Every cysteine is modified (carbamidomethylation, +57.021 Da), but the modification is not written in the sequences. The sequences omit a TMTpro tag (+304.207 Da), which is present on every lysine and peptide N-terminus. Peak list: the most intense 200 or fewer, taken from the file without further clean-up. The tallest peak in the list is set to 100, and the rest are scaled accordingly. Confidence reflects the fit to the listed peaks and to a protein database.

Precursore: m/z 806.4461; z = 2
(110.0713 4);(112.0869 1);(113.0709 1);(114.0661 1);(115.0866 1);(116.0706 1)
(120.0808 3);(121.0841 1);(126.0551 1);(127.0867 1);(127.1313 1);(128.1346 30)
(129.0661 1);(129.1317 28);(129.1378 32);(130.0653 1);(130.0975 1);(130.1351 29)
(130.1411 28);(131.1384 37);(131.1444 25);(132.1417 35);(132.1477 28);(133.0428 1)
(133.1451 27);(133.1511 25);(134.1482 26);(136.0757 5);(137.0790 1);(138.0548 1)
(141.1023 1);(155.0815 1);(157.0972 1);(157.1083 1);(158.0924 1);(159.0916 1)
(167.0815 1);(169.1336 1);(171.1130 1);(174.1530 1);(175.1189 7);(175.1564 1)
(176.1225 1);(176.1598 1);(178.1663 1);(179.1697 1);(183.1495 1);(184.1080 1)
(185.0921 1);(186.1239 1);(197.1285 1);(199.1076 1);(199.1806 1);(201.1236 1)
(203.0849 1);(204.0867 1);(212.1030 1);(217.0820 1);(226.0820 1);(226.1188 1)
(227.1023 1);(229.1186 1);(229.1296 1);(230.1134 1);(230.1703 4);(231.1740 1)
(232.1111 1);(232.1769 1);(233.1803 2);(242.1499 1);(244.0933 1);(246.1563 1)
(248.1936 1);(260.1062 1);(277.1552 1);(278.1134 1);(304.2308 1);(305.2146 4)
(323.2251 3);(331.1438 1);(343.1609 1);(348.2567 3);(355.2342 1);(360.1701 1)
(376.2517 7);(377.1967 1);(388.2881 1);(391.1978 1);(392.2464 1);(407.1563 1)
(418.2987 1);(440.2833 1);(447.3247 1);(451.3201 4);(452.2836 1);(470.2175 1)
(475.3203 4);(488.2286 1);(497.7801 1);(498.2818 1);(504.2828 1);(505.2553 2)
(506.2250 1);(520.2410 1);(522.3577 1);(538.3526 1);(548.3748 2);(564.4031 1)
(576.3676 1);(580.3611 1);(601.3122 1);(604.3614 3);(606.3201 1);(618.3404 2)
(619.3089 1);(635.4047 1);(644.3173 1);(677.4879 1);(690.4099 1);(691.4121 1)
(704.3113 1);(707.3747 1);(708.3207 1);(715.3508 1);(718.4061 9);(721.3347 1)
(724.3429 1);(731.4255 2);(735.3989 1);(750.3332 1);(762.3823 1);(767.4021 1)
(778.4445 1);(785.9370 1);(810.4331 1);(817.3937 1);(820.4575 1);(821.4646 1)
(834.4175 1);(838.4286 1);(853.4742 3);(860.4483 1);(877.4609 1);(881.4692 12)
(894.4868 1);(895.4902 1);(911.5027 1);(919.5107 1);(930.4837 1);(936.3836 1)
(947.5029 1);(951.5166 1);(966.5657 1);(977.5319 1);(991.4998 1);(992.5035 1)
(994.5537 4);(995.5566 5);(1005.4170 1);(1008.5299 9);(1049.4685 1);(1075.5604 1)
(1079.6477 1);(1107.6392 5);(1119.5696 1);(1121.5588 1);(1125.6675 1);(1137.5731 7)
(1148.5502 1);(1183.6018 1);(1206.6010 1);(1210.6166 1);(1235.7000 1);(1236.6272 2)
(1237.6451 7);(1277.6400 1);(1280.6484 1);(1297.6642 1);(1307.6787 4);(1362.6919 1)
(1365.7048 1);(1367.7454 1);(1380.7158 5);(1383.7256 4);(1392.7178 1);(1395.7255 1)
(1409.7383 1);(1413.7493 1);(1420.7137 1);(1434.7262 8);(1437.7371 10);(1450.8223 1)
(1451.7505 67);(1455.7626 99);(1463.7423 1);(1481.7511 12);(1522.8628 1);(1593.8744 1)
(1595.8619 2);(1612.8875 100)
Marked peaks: 175.1189 [y1], 246.1563 [y2], 377.1967 [y3], 505.2553 [y4], 618.3404 [y5], 731.4255 [y6], 894.4868 [y7], 1008.5299 [y8], 1137.5731 [y9], 376.2517 [b1], 475.3203 [b2], 604.3614 [b3], 718.4061 [b4], 881.4692 [b5], 994.5537 [b6], 1107.6392 [b7], 1235.7000 [b8], 157.1083 [y1-H2O], 158.0924 [y1-NH3], 229.1296 [y2-NH3], 360.1701 [y3-NH3], 488.2286 [y4-NH3], 601.3122 [y5-NH3], 877.4609 [y7-NH3], 991.4998 [y8-NH3], 1119.5696 [y9-H2O], 977.5319 [b6-NH3], 348.2567 [a1], 447.3247 [a2], 576.3676 [a3], 690.4099 [a4], 853.4742 [a5], 1079.6477 [a7], 331.1438 [internal-QMA], 343.1609 [internal-VEN], 355.2342 [internal-LIQ], 391.1978 [internal-NYL], 407.1563 [internal-ENY], 504.2828 [internal-NYLI], 506.2250 [internal-VENY], 520.2410 [internal-ENYL], 112.0869 [immonium R-NH3], 136.0757 [immonium Y], 305.2146 [cleaved tag], 127.1313 [reporter], 128.1346 [reporter], 129.1317 [reporter], 129.1378 [reporter], 130.1351 [reporter], 130.1411 [reporter], 131.1384 [reporter], 131.1444 [reporter], 132.1417 [reporter], 132.1477 [reporter], 133.1451 [reporter], 133.1511 [reporter], 134.1482 [reporter], 137.0790 [immonium Y isotope], 176.1225 [y1 isotope], 995.5566 [b6 isotope]
Leading candidate: AVENYLIQMAR
Confidence: 99%
PTMs: only the fixed ones
Elemental formula: C65[13C]7H119N17[15N]2O20S
Precursor error: +0.1 ppm
Explained intensity: 54%
Backbone bonds with an ion: 10 of 10
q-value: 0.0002
Stretches of unproven order: none

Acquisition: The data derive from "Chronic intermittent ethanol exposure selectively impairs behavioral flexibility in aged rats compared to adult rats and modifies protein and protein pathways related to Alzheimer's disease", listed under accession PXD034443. Species: Rattus norvegicus. Recorded for this sample: material: hippocampus; time: aged (70 weeks old at start); tmt mix: ethanol gavage and water gavage rats; fraction: 7. Digestion was done with trypsin. Spectra from Q Exactive HF.